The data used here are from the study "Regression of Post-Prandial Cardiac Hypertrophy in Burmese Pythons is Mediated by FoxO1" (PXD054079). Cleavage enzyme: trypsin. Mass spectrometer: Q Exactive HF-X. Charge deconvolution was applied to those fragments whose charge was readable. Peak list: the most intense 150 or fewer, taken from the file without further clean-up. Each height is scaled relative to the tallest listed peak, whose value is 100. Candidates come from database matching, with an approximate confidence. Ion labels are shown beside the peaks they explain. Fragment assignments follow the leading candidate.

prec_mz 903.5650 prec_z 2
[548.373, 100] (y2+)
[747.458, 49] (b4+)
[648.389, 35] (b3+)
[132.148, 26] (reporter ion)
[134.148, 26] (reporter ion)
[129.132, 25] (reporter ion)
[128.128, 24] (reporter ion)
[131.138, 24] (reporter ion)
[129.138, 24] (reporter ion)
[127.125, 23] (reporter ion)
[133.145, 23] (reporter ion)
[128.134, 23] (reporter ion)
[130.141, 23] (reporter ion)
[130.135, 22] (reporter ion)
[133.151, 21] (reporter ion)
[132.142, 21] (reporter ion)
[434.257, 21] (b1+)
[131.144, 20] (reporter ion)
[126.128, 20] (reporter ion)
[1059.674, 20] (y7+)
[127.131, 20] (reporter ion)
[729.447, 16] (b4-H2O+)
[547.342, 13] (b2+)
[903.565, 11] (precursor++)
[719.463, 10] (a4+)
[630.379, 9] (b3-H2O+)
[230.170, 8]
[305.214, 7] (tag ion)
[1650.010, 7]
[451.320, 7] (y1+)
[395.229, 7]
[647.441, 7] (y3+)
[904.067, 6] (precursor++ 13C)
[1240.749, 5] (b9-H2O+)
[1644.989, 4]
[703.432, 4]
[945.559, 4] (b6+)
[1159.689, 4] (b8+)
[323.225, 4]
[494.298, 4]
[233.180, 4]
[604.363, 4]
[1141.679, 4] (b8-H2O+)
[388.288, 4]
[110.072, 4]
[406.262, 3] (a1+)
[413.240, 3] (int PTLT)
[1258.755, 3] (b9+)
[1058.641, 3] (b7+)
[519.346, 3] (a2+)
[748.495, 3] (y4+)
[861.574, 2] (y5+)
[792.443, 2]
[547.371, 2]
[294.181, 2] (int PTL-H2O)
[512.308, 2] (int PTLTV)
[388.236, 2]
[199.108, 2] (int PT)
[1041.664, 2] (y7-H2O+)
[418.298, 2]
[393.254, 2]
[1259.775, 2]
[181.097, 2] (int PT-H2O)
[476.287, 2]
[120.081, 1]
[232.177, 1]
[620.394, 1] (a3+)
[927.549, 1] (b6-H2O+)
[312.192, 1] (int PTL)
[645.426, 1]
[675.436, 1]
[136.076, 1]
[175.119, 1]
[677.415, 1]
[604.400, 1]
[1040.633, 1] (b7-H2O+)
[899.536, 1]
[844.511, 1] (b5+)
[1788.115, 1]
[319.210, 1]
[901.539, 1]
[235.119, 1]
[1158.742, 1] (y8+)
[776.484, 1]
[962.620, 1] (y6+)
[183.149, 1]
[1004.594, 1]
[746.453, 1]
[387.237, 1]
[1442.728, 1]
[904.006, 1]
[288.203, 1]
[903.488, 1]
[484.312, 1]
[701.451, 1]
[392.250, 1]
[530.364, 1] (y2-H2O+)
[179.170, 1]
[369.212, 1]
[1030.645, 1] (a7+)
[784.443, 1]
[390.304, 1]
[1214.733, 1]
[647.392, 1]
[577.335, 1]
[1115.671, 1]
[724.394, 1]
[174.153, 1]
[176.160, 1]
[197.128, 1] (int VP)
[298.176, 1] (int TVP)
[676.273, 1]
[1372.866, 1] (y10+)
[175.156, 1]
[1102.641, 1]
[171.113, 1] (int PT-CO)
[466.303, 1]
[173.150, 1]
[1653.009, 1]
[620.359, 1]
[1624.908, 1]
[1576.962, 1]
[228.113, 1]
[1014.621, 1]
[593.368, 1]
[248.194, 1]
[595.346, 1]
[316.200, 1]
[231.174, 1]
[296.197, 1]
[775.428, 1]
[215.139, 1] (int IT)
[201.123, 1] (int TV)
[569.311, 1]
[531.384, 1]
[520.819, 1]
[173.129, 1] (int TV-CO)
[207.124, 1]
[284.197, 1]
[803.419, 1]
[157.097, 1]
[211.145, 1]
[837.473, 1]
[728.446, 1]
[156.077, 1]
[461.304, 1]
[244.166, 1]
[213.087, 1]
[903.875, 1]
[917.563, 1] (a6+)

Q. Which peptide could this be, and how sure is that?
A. [+304.2071]-EITVPTLTVPK[+304.2071] (very strong)

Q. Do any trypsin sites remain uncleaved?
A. No, none.

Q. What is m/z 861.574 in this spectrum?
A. At m/z 861.574: y5+, corresponding to the last 5 residues (LTVPK), charge 1+.